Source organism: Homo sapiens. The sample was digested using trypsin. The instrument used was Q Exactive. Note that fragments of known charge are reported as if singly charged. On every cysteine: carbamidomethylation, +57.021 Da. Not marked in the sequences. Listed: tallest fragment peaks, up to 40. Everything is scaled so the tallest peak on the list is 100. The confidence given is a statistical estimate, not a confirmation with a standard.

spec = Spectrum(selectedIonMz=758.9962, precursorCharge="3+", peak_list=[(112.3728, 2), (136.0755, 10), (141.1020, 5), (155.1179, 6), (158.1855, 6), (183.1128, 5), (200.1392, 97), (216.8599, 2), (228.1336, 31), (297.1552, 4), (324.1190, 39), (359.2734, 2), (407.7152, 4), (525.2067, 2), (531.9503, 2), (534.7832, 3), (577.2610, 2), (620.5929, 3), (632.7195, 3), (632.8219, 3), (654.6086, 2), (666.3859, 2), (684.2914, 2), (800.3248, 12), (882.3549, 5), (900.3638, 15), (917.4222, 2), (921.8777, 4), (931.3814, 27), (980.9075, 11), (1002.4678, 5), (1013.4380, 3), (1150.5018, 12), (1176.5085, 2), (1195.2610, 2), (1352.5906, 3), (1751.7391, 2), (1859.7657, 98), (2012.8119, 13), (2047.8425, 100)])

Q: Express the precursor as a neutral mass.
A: 2273.967 Da = 3 × (m/z − 1.00728).

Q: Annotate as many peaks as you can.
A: imm(Y) at 136.0755 | a_2 at 200.1392 | b_2 at 228.1336 | b_3-18 at 297.1552 | y_4 at 684.2914 | y_12^2 at 800.3248 | y_6-18 at 882.3549 | y_6 at 900.3638 | y_14-17^2 at 921.8777 | y_15^2 at 980.9075 | y_7 at 1013.4380 | y_8 at 1150.5018 | y_10 at 1352.5906 | y_14 at 1859.7657 | y_16 at 2047.8425

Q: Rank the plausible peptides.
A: NISTPYSCAMHLSEWYCR
Estimated confidence: very strong
Also possible: none in contention

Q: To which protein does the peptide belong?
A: Large ribosomal subunit protein mL39 (MRPL39, Q9NYK5), residues 84 to 101.

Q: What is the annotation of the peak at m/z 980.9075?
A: m/z 980.9075 is labelled y_15^2, which refers to the last 15 residues (TPYSCAMHLSEWYCR), charge 2+.

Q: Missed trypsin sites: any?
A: No missed cleavages.

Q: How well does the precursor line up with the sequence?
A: The theoretical m/z is 758.9958, which gives an error of +0.5 ppm.